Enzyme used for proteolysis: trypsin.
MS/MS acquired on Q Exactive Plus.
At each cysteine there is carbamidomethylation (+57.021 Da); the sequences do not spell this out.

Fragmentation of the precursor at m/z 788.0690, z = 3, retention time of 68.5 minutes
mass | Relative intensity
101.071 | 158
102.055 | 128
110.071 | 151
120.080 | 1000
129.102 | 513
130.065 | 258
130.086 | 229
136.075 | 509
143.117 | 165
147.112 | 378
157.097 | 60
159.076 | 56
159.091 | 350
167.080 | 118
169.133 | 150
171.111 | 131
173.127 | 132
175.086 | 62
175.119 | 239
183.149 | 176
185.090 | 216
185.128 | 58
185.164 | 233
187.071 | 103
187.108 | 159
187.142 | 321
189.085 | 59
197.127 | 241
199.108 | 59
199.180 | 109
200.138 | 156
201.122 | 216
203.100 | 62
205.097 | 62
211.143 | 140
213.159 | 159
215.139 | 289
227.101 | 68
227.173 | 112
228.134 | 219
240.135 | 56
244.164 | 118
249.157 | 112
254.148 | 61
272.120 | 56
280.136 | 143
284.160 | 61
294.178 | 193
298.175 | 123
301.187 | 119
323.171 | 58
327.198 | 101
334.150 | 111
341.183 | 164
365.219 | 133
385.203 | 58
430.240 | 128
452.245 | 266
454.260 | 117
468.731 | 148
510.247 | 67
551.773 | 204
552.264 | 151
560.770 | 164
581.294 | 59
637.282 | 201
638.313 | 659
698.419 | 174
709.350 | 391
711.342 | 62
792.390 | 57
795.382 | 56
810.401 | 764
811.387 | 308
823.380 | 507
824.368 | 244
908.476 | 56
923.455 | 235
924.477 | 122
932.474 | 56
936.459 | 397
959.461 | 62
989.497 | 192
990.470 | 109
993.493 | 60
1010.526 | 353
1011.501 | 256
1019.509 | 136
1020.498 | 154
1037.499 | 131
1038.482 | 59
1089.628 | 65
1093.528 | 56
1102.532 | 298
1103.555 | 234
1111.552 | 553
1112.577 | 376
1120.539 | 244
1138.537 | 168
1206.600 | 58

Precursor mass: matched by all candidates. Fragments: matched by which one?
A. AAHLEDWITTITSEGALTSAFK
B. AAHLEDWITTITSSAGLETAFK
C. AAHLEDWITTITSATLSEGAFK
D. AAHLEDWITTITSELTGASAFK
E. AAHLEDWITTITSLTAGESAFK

E, namely AAHLEDWITTITSLTAGESAFK. Ion types: b and y; matched: 13 for A, 12 for B, 13 for C, 14 for D and 17 for E.

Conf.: 0.99
What each peak is:
- 147.112: y1
- 294.178: y2
- 365.219: y3
- 452.245: y4
- 581.294: y5
- 638.313: y6
- 709.350: y7
- 810.401: y8
- 1010.526: y10
- 1111.552: y11
- 280.136: b3
- 637.282: b6
- 823.380: b7
- 936.459: b8
- 468.731: b8++
- 1037.499: b9
- 1138.537: b10
- 129.102: y1-H2O
- 130.086: y1-NH3
- 792.390: y8-H2O
- 993.493: y10-NH3
- 1019.509: b9-H2O
- 510.247: b9-H2O++
- 1120.539: b10-H2O
- 560.770: b10-H2O++
- 990.470: b19-H2O++
- 159.076: internal SA
- 173.127: internal SL-CO
- 185.090: internal TT-H2O
- 187.071: internal GE
- 187.142: internal IT-CO
- 189.085: internal TS
- 197.127: internal IT-H2O
- 201.122: internal SL
- 203.100: internal TT
- 215.139: internal IT
- 102.055: immonium E
- 110.071: immonium H
- 120.080: immonium F
- 159.091: immonium W